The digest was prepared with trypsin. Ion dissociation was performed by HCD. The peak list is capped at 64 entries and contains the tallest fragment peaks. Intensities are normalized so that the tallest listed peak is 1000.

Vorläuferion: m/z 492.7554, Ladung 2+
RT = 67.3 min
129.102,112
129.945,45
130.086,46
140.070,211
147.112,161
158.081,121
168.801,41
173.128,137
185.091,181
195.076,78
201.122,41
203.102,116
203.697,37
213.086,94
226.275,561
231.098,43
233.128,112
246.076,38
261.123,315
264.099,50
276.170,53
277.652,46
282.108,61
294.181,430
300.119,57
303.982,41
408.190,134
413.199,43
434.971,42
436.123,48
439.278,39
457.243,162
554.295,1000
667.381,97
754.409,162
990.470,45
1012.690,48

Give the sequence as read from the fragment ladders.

For precursor m/z 492.7554 and charge 2+: neutral mass 983.496 Da.

y series, C-terminal end first, starting from the mass of water plus a proton (19.018):
y1 147.112: +128.094 = K
y2 294.181: +147.069 = F
y3 457.243: +163.062 = Y
y4 554.295: +97.052 = P
y5 667.381: +113.086 = L/I
y6 754.409: +87.028 = S
How far from the last y ion to MH+? 230.09 = a gap consistent with E + T, or M + V

The steps fix [230.09 Da]SLPYFK, where a mass stands for residues that they leave open. L stands for leucine or isoleucine, which have the same mass.

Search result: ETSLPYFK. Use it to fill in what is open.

ET weighs 230.090, for the gap of 230.09.
Calculated mass 983.496 Da; observed 983.496 Da.

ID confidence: confident, 99%
Matched peaks: y1 +K (147.112); y2 +F (294.181); y3 +Y (457.243); y4 +P (554.295); y4(2+) (277.652); y5 +L (667.381); y6 +S (754.409); b2 +ET (231.098); y1-18 (129.102); y1-17 (130.086); y2-18 (276.170); b2-18 (213.086); b3-18 (300.119); b4-18 (413.199); a2 (203.102); int(SL-28) (173.128); int(SL) (201.122); int(PY-28) (233.128); int(PY) (261.123); int(PYF) (408.190)